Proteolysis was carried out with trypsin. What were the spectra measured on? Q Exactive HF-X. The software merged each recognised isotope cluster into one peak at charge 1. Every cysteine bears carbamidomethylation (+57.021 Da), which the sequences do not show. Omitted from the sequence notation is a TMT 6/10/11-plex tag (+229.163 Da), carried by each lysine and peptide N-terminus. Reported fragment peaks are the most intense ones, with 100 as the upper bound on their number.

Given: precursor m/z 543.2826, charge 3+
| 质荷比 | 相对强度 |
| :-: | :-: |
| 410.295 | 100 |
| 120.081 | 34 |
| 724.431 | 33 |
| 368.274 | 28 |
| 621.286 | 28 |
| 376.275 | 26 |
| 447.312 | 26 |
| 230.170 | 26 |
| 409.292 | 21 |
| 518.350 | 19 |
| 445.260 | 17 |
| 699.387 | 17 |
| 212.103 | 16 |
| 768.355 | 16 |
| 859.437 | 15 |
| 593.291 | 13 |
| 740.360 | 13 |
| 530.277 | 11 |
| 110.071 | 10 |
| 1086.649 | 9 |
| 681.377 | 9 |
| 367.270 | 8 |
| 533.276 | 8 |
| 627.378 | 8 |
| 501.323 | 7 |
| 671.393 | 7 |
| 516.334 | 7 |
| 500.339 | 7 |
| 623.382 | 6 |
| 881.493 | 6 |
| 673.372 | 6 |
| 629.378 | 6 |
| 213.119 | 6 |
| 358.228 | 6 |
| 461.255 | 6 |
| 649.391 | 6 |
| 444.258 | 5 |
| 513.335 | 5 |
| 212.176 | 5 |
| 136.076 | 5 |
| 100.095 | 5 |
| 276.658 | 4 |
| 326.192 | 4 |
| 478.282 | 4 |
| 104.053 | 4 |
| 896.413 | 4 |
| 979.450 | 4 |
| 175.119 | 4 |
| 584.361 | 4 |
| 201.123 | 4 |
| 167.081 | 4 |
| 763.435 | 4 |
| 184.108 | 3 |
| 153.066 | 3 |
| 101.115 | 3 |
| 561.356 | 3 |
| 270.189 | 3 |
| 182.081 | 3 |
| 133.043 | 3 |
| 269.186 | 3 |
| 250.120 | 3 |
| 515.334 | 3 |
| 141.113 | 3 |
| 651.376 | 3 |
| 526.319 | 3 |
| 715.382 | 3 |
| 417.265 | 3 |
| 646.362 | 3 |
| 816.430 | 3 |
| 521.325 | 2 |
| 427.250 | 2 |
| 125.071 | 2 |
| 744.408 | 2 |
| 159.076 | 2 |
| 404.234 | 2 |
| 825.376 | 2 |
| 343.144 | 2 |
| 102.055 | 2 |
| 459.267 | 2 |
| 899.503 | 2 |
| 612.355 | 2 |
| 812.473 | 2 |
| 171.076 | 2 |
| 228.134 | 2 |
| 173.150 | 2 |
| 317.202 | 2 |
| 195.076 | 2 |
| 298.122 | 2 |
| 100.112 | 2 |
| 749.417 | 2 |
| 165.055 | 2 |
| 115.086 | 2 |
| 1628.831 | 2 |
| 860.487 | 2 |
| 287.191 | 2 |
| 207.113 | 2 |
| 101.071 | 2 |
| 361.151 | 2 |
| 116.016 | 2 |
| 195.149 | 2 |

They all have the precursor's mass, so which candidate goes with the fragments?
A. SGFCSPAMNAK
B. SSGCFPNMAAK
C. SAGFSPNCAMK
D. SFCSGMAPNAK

Option: B; peptide: SSGCFPNMAAK. Matching b and y ions: 7 for A, 12 for B, 3 for C and 6 for D.

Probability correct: 0.99
Peak assignments: 120.081 [imm F], 621.286 [b4], 376.275 [y1], 447.312 [y2], 230.170 [cleaved tag], 518.350 [y3], 768.355 [b5], 593.291 [a4], 740.360 [a5], 501.323 [y3-NH3], 500.339 [y3-H2O], 461.255 [b3], 649.391 [y4], 104.053 [imm M], 979.450 [b7], 763.435 [y5], 133.043 [imm C(cam)], 404.234 [b2], 343.144 [int PNM], 317.202 [b1], 860.487 [y6]